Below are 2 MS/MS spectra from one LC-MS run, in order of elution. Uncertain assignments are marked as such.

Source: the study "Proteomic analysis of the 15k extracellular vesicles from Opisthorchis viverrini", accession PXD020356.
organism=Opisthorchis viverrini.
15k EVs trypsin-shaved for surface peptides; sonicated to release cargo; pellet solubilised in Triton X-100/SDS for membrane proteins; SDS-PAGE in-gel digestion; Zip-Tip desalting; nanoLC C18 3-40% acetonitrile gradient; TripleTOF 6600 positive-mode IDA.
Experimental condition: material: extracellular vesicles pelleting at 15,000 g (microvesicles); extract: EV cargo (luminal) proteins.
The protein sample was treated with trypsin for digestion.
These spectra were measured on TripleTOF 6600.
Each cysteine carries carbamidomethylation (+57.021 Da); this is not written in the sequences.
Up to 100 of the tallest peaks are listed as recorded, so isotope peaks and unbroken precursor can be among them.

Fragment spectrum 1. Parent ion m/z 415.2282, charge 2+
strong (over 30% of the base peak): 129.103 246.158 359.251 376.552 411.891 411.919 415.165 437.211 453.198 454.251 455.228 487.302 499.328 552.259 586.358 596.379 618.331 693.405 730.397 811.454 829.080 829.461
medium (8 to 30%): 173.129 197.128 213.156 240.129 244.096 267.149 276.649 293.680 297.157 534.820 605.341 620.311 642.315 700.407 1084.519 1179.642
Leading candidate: ENVQLAR - low, 55%; or none of these - low, 45%
Fragment ions:
- 246.158: y2+ +AR
- 487.302: y4+ +QL
- 586.358: y5+ +V
- 700.407: y6+ +N
- 244.096: b2+ +EN
- 829.461: prec+

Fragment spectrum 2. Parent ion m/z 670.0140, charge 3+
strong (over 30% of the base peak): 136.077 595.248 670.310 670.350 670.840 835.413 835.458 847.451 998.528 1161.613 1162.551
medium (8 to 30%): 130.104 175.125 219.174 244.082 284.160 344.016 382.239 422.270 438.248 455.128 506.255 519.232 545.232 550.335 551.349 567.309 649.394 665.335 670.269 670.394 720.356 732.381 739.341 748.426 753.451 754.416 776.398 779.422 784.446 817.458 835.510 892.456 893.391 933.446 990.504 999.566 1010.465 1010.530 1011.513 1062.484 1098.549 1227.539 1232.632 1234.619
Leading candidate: KHAEPNVAYYGEVIYVR - fairly high, 90%
Chemical formula: C93H138N24O26
Mass error: -0.6 ppm
Order not fixed by the main ion series: K1-V7, G11-E12, I14-R17
Fragment ions:
- 550.335: y4+
- 649.394: y5+ +V
- 835.458: y7+ +GE
- 998.528: y8+ +Y
- 1161.613: y9+ +Y
- 1232.632: y10+ +A
- 776.398: b7+
- 847.451: b8+ +A
- 817.458: y7-H2O+
- 136.077: imm(Y)